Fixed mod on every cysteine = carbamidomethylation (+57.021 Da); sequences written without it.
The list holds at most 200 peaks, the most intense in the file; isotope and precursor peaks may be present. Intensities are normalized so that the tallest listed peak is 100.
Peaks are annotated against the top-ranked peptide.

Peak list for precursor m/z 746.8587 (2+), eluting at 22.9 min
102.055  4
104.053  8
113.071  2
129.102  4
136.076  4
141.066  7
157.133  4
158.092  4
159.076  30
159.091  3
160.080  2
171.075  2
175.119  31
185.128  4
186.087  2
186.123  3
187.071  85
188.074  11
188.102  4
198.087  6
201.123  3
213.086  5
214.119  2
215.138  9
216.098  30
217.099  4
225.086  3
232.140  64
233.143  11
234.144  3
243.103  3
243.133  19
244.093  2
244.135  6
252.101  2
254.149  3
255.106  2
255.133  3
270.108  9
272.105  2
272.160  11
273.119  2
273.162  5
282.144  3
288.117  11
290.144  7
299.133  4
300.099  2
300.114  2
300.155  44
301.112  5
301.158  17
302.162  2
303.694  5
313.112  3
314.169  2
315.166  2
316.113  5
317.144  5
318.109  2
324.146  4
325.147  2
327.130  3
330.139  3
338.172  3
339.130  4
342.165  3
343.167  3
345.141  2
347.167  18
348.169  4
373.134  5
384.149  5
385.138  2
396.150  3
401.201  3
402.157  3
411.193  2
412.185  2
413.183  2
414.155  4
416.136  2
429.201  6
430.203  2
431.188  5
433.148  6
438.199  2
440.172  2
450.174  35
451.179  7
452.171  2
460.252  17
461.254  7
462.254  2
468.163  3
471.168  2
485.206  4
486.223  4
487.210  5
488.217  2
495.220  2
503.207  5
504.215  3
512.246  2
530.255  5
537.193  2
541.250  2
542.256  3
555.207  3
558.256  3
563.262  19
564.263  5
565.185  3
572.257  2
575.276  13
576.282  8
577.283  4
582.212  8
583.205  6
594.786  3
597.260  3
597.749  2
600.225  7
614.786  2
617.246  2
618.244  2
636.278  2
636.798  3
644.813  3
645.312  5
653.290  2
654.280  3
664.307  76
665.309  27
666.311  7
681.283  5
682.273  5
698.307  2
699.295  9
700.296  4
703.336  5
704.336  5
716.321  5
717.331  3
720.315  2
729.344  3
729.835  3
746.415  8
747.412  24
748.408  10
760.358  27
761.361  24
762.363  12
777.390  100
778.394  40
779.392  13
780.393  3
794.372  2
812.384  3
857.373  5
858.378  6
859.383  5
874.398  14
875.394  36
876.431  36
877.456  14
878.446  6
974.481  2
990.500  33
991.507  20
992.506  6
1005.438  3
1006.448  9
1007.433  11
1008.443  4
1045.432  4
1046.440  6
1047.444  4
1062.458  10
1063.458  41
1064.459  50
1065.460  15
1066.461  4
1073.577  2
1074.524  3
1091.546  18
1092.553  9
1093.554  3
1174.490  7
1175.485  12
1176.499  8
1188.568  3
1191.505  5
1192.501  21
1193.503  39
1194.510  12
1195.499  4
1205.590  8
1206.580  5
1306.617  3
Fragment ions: 102.055 imm(E), 158.092 y1-NH3, 159.076 a2, 160.080 a2 13C, 175.119 y1, 186.123 NV-CO internal, 187.071 b2, 188.074 b2 13C, 188.102 TN-CO internal, 198.087 TN-H2O internal, 214.119 NV internal, 215.138 IT internal, 216.098 TN internal, 217.099 TN internal 13C, 270.108 b3-H2O, 273.119 y2-NH3, 288.117 b3, 290.144 y2, 299.133 TNT-H2O internal, 315.166 TNV internal, 317.144 TNT internal, 327.130 ETN-H2O internal, 330.139 NTN internal, 345.141 ETN internal, 384.149 b4-H2O, 385.138 b4-NH3, 402.157 b4, 431.188 TNTN internal, 433.148 y3-NH3, 450.174 y3, 451.179 y3 13C, 503.207 b5, 504.215 b5 13C, 563.262 y4, 564.263 y4 13C, 594.786 y10-NH3 2+, 600.225 b6-NH3, 617.246 b6, 644.813 y11-H2O 2+, 645.312 y11-NH3 2+, 664.307 y5, 665.309 y5 13C, 666.311 y5 13C2, 698.307 b7-H2O, 699.295 b7-NH3, 700.296 b7-NH3 13C, 716.321 b7, 717.331 b7 13C, 760.358 y6-NH3, 761.361 y6-NH3 13C, 762.363 y6-NH3 13C2, 777.390 y6, 778.394 y6 13C, 779.392 y6 13C2, 780.393 y6 13C3, 812.384 b8-NH3, 990.500 y8, 991.507 y8 13C, 992.506 y8 13C2, 1074.524 y9-NH3, 1091.546 y9, 1092.553 y9 13C, 1093.554 y9 13C2, 1188.568 y10-NH3, 1205.590 y10
Candidate sequences: {"GETNTNVITICDR": "firm"}
Modifications: only the fixed ones | Molecular formula: C59H101N19O24S | Bond coverage: 11 of 12 | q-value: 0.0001
Likely co-fragmented peptide: DAIEGMNGQDLDGR, 2+, precursor 745.83. Ions: 232.140 y2, 300.155 b3, 347.167 y3, 460.252 y4, 575.276 y5, 703.336 y6, 874.398 y8, 1005.438 y9, 1062.458 y10, 1191.505 y11

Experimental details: Organism(s): Arabidopsis thaliana. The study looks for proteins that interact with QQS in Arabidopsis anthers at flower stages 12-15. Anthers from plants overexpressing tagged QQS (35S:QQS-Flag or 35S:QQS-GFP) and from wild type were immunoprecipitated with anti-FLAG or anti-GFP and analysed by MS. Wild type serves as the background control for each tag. Sample details: material: anthers; time: flower stage 12-15; genotype: wild type; extract: anti-FLAG immunoprecipitation. The enzyme used for digestion was trypsin. The measurements used LTQ as the mass spectrometer and HCD for fragmentation.